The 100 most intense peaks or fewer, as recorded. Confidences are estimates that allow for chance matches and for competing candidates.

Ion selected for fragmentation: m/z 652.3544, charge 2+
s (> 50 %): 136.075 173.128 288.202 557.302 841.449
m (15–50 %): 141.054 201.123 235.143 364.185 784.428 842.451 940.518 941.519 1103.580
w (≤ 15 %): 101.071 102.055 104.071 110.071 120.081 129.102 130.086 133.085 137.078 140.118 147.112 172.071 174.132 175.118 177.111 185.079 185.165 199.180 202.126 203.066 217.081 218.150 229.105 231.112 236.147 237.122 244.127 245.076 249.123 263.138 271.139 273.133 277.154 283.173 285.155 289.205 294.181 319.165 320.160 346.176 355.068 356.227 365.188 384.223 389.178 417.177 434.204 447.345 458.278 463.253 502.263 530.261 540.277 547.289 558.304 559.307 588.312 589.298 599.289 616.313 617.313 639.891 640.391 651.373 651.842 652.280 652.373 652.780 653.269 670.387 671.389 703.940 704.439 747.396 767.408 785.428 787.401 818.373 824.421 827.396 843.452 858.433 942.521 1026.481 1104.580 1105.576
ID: TVYVGNLPGDIR - 90%
Modified residues: none
Precursor error: +0.8 ppm
Intensity explained: 78%
Bonds covered: 8 of 11
Peaks accounted for: Imm-Y (136.075); Imm-Y 13C (137.078); internal-GN (172.071); a(2) (173.128); a(2) 13C (174.132); y(1) (175.118); b(2) (201.123); b(2) 13C (202.126); internal-VY-CO (235.143); internal-VY-CO 13C (236.147); internal-VY (263.138); internal-VGN (271.139); internal-GNL (285.155); y(2) (288.202); y(2) 13C (289.205); internal-YVG (320.160); b(3)-H2O (346.176); b(3) (364.185); b(3) 13C (365.188); internal-VGNL (384.223); internal-YVGN (434.204); b(4) (463.253); b(5)-H2O (502.263); y(5)-NH3 (540.277); y(5) (557.302); y(5) 13C (558.304); y(5) 13C2 (559.307); y(6) (670.387); y(6) 13C (671.389); b(7) (747.396); y(7)-NH3 (767.408); y(7) (784.428); y(7) 13C (785.428); y(8)-NH3 (824.421); y(8) (841.449); y(8) 13C (842.451); y(8) 13C2 (843.452); y(9) (940.518); y(9) 13C (941.519); y(9) 13C2 (942.521); y(10) (1103.580); y(10) 13C (1104.580); y(10) 13C2 (1105.576)

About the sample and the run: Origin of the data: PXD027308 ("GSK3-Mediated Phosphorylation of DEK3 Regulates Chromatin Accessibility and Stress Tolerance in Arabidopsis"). Sample species: Arabidopsis thaliana. Sample conditions: material: seedling nuclei; time: 10 days old; genotype: DEK3-GFP wild type; treatment: GFP immunoprecipitation; extract: anti-GFP pull-down of cross-linked nuclear extract. The proteins had been digested by trypsin. Spectra from Q Exactive, fragmentation method HCD.